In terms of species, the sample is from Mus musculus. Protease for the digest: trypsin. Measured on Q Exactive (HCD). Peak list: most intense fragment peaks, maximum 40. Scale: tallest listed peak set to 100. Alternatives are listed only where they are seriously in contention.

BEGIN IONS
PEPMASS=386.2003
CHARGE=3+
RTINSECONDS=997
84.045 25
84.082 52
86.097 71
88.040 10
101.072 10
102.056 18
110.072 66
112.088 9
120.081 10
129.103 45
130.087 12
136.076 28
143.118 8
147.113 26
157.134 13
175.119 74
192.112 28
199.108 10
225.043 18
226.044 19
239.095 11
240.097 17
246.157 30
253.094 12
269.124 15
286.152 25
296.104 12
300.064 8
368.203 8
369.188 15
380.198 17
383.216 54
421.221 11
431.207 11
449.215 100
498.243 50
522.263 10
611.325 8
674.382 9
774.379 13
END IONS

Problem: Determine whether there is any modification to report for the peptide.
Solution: No, nothing to report.

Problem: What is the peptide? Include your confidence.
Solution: ERYPIDHAR - 99%

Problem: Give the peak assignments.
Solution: b3 (449.22); y1 (175.12); imm. L/I (86.10); imm. H (110.07); y3 (383.22); y4 (498.24); y2 (246.16); y3(2+) (192.11); imm. Y (136.08); b2 (286.15); imm. E-H2O (84.05); a1 (102.06); precursor-H2O(3+) (380.20); b2-NH3 (269.12); b6 (774.38); DH internal (253.09); b3-H2O (431.21); a3 (421.22); imm. D (88.04); imm. R-NH3 (112.09); y5 (611.33)

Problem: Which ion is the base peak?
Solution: mz=449.215; ion=b3; description=the first 3 residues (ERY), charge 1+

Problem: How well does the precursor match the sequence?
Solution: Calc. m/z 386.2001, error +0.5 ppm.

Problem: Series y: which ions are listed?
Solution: y1, y2, y3, y4 and y5.